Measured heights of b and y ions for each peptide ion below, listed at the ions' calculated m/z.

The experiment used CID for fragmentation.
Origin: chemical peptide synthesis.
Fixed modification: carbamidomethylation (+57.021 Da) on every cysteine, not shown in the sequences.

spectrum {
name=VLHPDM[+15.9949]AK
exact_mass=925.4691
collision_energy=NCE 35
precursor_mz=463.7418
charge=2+
147.113	10 (y1)
213.160	30 (b2)
218.150	30 (y2)
350.219	360 (b3)
357.666	1000 (y6++)
365.185	30 (y3)
414.208	80 (y7++)
447.271	50 (b4)
480.212	20 (y4)
562.298	20 (b5)
577.265	640 (y5)
714.324	150 (y6)
780.371	20 (b7)
}

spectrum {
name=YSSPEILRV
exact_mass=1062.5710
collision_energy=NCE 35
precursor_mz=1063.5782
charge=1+
338.135	30 (b3)
387.271	30 (y3)
435.187	10 (b4)
500.355	550 (y4)
564.230	70 (b5)
629.398	30 (y5)
677.314	80 (b6)
726.451	420 (y6)
790.398	80 (b7)
813.483	160 (y7)
900.515	70 (y8)
946.499	1000 (b8)
}

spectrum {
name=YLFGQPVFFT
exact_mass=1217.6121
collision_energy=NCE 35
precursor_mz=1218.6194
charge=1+
414.202	20 (y3)
424.223	30 (b3)
609.303	140 (b5)
610.324	820 (y5)
706.356	40 (b6)
738.382	40 (y6)
795.404	40 (y7)
805.424	320 (b7)
942.472	150 (y8)
952.493	650 (b8)
1055.556	10 (y9)
1099.561	1000 (b9)
}

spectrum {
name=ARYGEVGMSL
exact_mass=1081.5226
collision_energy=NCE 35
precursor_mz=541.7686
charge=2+
219.134	450 (y2)
228.146	50 (b2)
350.174	50 (y3)
367.185	10 (b7++)
391.209	30 (b3)
407.196	110 (y4)
432.705	110 (b8++)
448.230	30 (b4)
476.221	1000 (b9++)
506.264	190 (y5)
577.273	170 (b5)
635.307	10 (y6)
676.341	290 (b6)
692.328	20 (y7)
733.363	70 (b7)
855.392	100 (y8)
864.403	830 (b8)
951.435	140 (b9)
}

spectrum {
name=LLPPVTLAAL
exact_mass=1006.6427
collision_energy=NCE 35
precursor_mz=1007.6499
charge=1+
520.349	10 (b5)
621.397	30 (b6)
734.481	90 (b7)
781.482	1000 (y8)
805.518	200 (b8)
876.555	330 (b9)
}

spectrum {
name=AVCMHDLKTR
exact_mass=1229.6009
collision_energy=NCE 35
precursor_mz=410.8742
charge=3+
171.113	60 (b2)
175.119	20 (y1)
259.176	190 (y4++)
276.167	40 (y2)
316.690	20 (y5++)
331.143	20 (b3)
385.219	80 (y6++)
404.262	30 (y3)
450.740	180 (y7++)
517.346	20 (y4)
530.755	1000 (y8++)
580.289	90 (y9++)
632.373	20 (y5)
714.270	90 (b6)
}

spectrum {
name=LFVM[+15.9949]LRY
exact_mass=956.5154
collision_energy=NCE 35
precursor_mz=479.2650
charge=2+
182.081	130 (y1)
261.160	430 (b2)
338.182	80 (y2)
349.189	300 (y5++)
360.228	90 (b3)
388.728	380 (b6++)
422.723	130 (y6++)
451.266	180 (y3)
507.264	60 (b4)
598.302	320 (y4)
620.348	30 (b5)
697.370	1000 (y5)
776.449	210 (b6)
844.439	70 (y6)
}

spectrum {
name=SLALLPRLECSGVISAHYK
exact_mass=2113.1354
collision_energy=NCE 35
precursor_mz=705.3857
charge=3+
201.123	10 (b2)
272.160	80 (b3)
310.176	10 (y2)
359.698	10 (y6++)
385.245	70 (b4)
409.232	10 (y7++)
447.235	10 (y3)
481.259	20 (y9++)
498.329	60 (b5)
518.272	30 (y4)
561.274	20 (y10++)
577.324	10 (b10++)
605.304	80 (y5)
649.350	50 (b12++)
718.388	110 (y6)
755.427	10 (b14++)
760.388	10 (y13++)
798.943	20 (b15++)
808.914	1000 (y14++)
817.457	30 (y7)
865.456	470 (y15++)
874.478	30 (y8)
902.991	50 (b17++)
921.998	370 (y16++)
957.517	810 (y17++)
961.510	20 (y9)
984.522	30 (b18++)
993.609	20 (b9)
1121.541	10 (y10)
}

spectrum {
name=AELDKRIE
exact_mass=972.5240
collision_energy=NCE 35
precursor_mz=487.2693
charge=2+
201.087	250 (b2)
261.145	30 (y2)
273.174	90 (y4++)
314.171	40 (b3)
330.687	50 (y5++)
357.201	60 (b6++)
387.229	1000 (y6++)
413.743	120 (b7++)
417.246	120 (y3)
429.198	90 (b4)
451.751	180 (y7++)
545.341	460 (y4)
660.367	330 (y5)
713.394	40 (b6)
773.452	260 (y6)
}

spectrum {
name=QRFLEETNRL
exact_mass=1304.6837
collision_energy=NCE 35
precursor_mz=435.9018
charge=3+
132.102	69 (y1)
252.150	138 (y4++)
273.163	103 (b4++)
285.167	69 (b2)
288.203	69 (y2)
316.672	103 (y5++)
337.685	655 (b5++)
381.193	103 (y6++)
402.246	1000 (y3)
452.730	138 (b7++)
503.294	862 (y4)
509.751	34 (b8++)
511.269	34 (y8++)
545.319	276 (b4)
587.802	172 (b9++)
589.320	69 (y9++)
632.336	689 (y5)
674.362	276 (b5)
761.379	69 (y6)
803.405	69 (b6)
}